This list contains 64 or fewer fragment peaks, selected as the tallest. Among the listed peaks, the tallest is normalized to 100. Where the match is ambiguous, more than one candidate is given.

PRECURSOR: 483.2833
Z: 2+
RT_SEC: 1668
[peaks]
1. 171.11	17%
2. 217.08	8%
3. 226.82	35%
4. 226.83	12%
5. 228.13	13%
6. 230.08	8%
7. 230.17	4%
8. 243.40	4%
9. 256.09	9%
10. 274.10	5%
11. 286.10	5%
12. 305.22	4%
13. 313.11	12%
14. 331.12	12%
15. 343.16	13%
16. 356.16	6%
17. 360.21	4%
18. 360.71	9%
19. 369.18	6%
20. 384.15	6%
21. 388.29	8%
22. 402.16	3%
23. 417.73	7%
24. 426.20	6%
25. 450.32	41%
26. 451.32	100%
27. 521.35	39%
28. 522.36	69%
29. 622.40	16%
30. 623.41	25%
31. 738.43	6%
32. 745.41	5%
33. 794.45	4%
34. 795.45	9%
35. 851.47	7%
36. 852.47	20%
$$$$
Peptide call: LGGDTAK(+304.21), probability 99%
Mods: a TMTpro tag on K7 | Monoisotopic mass: 964.5514 Da | Bond coverage: 6 of 6 | Residues whose order the peaks leave open: none
Fragment annotation: {"171.11": "b(2)", "217.08": "internal DT", "228.13": "b(3)", "230.08": "internal GGD", "256.09": "internal GDT-H2O", "274.10": "internal GDT", "305.22": "tag ion", "331.12": "internal GGDT", "343.16": "b(4)", "360.71": "y(4)-H2O++", "417.73": "y(6)-H2O++", "426.20": "b(5)-H2O", "451.32": "y(1)", "522.36": "y(2)", "623.41": "y(3)", "738.43": "y(4)", "795.45": "y(5)", "852.47": "y(6)"}

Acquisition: For digestion, trypsin was used. Run on Orbitrap Fusion Lumos.